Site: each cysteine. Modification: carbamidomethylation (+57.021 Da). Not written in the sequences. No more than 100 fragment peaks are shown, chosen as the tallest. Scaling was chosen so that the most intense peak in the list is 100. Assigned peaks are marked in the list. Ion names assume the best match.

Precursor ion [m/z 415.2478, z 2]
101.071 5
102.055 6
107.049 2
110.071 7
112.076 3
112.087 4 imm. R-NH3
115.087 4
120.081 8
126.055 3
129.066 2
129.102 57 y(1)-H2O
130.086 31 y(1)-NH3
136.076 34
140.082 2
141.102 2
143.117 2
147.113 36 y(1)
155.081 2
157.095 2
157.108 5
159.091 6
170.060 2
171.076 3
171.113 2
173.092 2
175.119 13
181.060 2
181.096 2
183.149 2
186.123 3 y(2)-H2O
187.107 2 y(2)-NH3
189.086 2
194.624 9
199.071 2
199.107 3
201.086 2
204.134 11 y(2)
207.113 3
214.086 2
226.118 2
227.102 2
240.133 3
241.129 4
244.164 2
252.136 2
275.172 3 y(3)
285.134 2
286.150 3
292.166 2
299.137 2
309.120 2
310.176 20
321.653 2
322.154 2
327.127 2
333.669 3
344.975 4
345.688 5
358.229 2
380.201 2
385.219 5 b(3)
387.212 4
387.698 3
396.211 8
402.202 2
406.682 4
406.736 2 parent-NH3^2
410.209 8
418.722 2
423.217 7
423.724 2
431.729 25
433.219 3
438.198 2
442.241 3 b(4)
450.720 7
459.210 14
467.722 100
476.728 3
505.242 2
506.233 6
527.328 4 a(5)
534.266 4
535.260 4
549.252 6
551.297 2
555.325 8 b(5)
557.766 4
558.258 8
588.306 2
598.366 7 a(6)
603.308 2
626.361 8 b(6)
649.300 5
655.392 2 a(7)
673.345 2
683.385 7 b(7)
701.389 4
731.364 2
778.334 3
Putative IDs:
* RIDGLAGK (high, 95%)
Formula: C35H64N12O11; Calculated mass: 828.4818 Da; Precursor error: -0.8 ppm; Bond coverage: 5 of 7; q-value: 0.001; Organism: Mus musculus; Neutral mass: 828.481 Da

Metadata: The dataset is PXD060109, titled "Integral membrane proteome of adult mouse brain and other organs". This one is from Mus musculus. Recorded for this sample: genotype: wild type; material: intestine; extract: integral membrane fraction (carbonate-extracted); time: adult. Proteins were proteolysed with trypsin.